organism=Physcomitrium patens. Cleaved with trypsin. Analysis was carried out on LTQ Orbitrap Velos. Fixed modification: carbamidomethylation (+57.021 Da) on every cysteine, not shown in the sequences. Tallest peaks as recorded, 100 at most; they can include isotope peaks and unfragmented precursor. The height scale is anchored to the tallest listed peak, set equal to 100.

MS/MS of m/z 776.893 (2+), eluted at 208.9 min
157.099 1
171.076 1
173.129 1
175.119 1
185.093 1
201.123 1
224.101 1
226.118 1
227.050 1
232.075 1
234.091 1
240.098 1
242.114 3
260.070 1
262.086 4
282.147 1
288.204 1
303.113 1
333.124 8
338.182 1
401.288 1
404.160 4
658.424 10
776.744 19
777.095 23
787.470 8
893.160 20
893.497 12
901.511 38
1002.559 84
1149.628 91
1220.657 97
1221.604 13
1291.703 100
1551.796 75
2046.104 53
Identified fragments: 175.119 [y1 +R], 288.204 [y2 +I], 401.288 [y3 +L], 658.424 [y6 +GSI], 787.470 [y7 +E], 901.511 [y8 +N], 1002.559 [y9 +T], 1149.628 [y10 +F], 1220.657 [y11 +A], 1291.703 [y12 +A], 262.086 [b2 +TC], 333.124 [b3 +A], 404.160 [b4 +A], 234.091 [a2], 173.129 [internal SI-28], 201.123 [internal SI], 232.075 [internal CA], 303.113 [internal CAA]
Best match: TCAAFTNEGSILIR [99%]
Elemental formula: C66H109N19O22S; Theoretical neutral mass: 1551.7715 Da; Bond coverage: 10 of 13; Source protein: Uncharacterized protein (LOC112273540, A0A7I4BZP8); Residues: 82-95; Protein's organism: Physcomitrium patens; Neutral mass: 1551.771 Da